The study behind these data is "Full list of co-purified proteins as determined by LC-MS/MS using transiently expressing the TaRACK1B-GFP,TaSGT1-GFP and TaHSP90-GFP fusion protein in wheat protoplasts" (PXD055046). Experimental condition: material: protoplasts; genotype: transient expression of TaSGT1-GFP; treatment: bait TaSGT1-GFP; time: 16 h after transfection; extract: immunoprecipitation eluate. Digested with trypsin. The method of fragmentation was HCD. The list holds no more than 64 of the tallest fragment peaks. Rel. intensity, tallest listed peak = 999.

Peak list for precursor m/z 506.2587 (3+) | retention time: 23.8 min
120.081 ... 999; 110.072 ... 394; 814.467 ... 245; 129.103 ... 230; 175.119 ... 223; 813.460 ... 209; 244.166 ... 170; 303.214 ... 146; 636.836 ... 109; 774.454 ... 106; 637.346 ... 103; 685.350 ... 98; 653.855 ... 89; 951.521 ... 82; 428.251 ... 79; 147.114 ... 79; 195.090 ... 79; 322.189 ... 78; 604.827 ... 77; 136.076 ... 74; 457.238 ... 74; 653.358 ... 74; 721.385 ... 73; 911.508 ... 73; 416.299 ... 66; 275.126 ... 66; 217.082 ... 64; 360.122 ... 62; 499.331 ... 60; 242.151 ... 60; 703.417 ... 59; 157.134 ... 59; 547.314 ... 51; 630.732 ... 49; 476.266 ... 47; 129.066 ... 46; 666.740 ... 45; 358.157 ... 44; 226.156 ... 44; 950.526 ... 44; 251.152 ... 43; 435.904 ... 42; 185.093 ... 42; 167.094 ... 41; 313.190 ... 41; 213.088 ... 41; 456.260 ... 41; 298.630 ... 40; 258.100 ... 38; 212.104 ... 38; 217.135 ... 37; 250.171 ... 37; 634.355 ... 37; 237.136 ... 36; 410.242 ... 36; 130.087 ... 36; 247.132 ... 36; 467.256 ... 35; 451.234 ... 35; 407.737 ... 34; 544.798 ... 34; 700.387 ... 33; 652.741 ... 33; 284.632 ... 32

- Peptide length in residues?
  Its length is 13 residues.

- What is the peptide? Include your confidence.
  1) FPDM(+15.99)VHAFKPSPK (prob. 99%)

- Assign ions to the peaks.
  147.114: y1 | 244.166: y2 | 428.251: y4 | 703.417: y6 | 774.454: y7 | 911.508: y8 | 456.260: y8++ | 636.836: y11++ | 685.350: y12++ | 457.238: y12+++ | 129.103: y1-H2O | 130.087: y1-NH3 | 226.156: y2-H2O | 313.190: y3-H2O | 410.242: y4-H2O | 604.827: y11-CH4SO++ | 217.135: a2 | 185.093: internal PS | 213.088: internal PD | 237.136: internal VH | 360.122: internal PDM(+15.99) | 110.072: imm. H | 120.081: imm. F